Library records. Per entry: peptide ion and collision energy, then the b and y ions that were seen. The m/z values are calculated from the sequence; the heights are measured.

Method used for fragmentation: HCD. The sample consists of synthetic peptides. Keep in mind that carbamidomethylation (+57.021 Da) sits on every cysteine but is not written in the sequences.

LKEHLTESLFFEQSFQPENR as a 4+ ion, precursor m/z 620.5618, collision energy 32
175.119 (I=5) "y_1"
258.132 (I=12) "y_4(2+)"
289.162 (I=15) "y_2"
361.713 (I=1) "b_6(2+)"
418.204 (I=5) "y_3"
469.751 (I=1) "b_8(2+)"
515.257 (I=100) "y_4"
526.293 (I=11) "b_9(2+)"
563.954 (I=1) "b_14(3+)"
599.827 (I=20) "b_10(2+)"
643.316 (I=24) "y_5"
673.361 (I=12) "b_11(2+)"
737.882 (I=12) "b_12(2+)"
790.384 (I=17) "y_6"
801.912 (I=5) "b_13(2+)"
845.428 (I=7) "b_14(2+)"
851.462 (I=3) "b_7"
877.416 (I=16) "y_7"
938.494 (I=3) "b_8"
1005.475 (I=4) "y_8"
1051.578 (I=6) "b_9"
1198.647 (I=9) "b_10"
1345.715 (I=1) "b_11"

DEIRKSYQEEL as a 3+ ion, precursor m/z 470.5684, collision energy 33
132.102 (I=100) "y_1"
245.077 (I=41) "b_2"
358.161 (I=3) "b_3"
446.730 (I=8) "b_7(2+)"
510.759 (I=9) "b_8(2+)"
514.262 (I=12) "b_4"
575.280 (I=20) "b_9(2+)"
639.802 (I=15) "b_10(2+)"
642.357 (I=3) "b_5"
729.389 (I=3) "b_6"
892.452 (I=3) "b_7"
1020.511 (I=2) "b_8"

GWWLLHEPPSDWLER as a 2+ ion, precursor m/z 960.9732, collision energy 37
175.119 (I=14) "y_1"
244.108 (I=13) "b_2"
430.187 (I=32) "b_3"
500.248 (I=3) "y_8(2+)"
543.271 (I=10) "b_4"
603.325 (I=39) "y_4"
793.414 (I=8) "b_6"
902.437 (I=9) "y_7"
922.457 (I=3) "b_7"
999.489 (I=100) "y_8"
1128.532 (I=13) "y_9"
1265.591 (I=22) "y_10"
1378.675 (I=11) "y_11"
1491.759 (I=4) "y_12"

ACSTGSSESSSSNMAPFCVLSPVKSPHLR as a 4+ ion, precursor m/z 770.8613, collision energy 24
175.119 (I=2) "y_1"
232.075 (I=10) "b_2"
319.107 (I=2) "b_3"
420.155 (I=2) "b_4"
467.285 (I=1) "y_8(2+)"
477.176 (I=1) "b_5"
546.305 (I=21) "y_14(3+)"
564.208 (I=3) "b_6"
567.343 (I=1) "y_10(2+)"
569.984 (I=8) "y_15(3+)"
609.347 (I=2) "y_5"
616.877 (I=2) "y_11(2+)"
696.893 (I=3) "y_12(2+)"
767.721 (I=2) "y_21(3+)"
780.283 (I=4) "b_8"
818.953 (I=100) "y_14(2+)"
854.472 (I=36) "y_15(2+)"
867.315 (I=2) "b_9"
868.756 (I=2) "y_24(3+)"
919.992 (I=14) "y_16(2+)"
921.446 (I=4) "y_26(3+)"
933.563 (I=2) "y_8"
950.457 (I=4) "y_27(3+)"
977.013 (I=13) "y_17(2+)"
1020.530 (I=8) "y_18(2+)"
1064.046 (I=6) "y_19(2+)"
1107.562 (I=4) "y_20(2+)"
1133.679 (I=2) "y_10"
1151.078 (I=2) "y_21(2+)"
1242.454 (I=7) "b_13"
1444.531 (I=1) "b_15"

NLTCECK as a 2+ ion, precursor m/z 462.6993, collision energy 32
147.113 (I=57) "y_1"
228.134 (I=12) "b_2"
307.143 (I=44) "y_2"
329.182 (I=10) "b_3"
596.217 (I=37) "y_4"
697.264 (I=100) "y_5"

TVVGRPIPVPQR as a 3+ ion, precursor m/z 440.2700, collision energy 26
175.119 (I=2) "y_1"
200.619 (I=1) "y_3(2+)"
201.123 (I=13) "b_2"
257.161 (I=1) "b_5(2+)"
298.679 (I=2) "y_5(2+)"
300.192 (I=1) "b_3"
303.178 (I=1) "y_2"
305.687 (I=1) "b_6(2+)"
362.229 (I=1) "b_7(2+)"
400.230 (I=9) "y_3"
410.756 (I=2) "b_8(2+)"
499.299 (I=1) "y_4"
510.309 (I=11) "y_9(2+)"
513.314 (I=1) "b_5"
559.843 (I=100) "y_10(2+)"
596.352 (I=5) "y_5"
609.378 (I=4) "y_11(2+)"
610.367 (I=1) "b_6"
723.451 (I=2) "b_7"
806.488 (I=1) "y_7"

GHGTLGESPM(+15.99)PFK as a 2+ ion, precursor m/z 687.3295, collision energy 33
147.113 (I=10) "y_1"
195.088 (I=100) "b_2"
252.109 (I=26) "b_3"
294.181 (I=8) "y_2"
353.157 (I=19) "b_4"
391.234 (I=50) "y_3"
418.698 (I=2) "b_9(2+)"
466.241 (I=14) "b_5"
492.216 (I=2) "b_10(2+)"
523.262 (I=3) "b_6"
538.269 (I=2) "y_4"
635.322 (I=19) "y_5"
652.305 (I=7) "b_7"
658.819 (I=5) "y_12(2+)"
722.354 (I=12) "y_6"
739.337 (I=9) "b_8"
836.390 (I=1) "b_9"
851.397 (I=4) "y_7"
908.418 (I=23) "y_8"
983.425 (I=8) "b_10"
1021.502 (I=11) "y_9"
1122.550 (I=6) "y_10"
1179.571 (I=25) "y_11"